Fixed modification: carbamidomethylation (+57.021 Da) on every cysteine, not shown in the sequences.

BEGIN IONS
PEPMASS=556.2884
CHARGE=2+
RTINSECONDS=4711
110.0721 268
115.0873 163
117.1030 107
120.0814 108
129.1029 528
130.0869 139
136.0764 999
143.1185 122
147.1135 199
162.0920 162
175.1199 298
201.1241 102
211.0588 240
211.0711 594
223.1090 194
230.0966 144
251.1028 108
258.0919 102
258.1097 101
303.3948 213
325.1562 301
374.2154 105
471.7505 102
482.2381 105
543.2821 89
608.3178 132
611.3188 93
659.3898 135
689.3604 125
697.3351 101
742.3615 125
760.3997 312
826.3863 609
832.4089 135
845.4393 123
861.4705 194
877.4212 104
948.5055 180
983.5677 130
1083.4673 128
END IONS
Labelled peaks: 147.11 (y1 +K) | 861.47 (y8) | 948.51 (y9 +S) | 251.10 (b2 +YS) | 129.10 (y1-H2O) | 130.09 (y1-NH3) | 223.11 (a2) | 136.08 (imm(Y))
Match: YSDSISQALK
Confidence: 90%
Calculated monoisotopic mass: 1110.5557 Da
Matched intensity: 31%
Backbone bonds with an ion: 3 of 9
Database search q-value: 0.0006
Precursor neutral mass: 1110.562 Da

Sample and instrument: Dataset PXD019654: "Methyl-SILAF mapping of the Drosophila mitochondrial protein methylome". The sample was sourced from Drosophila melanogaster. Enzymatic digestion was performed using trypsin. Fragmentation was done with HCD.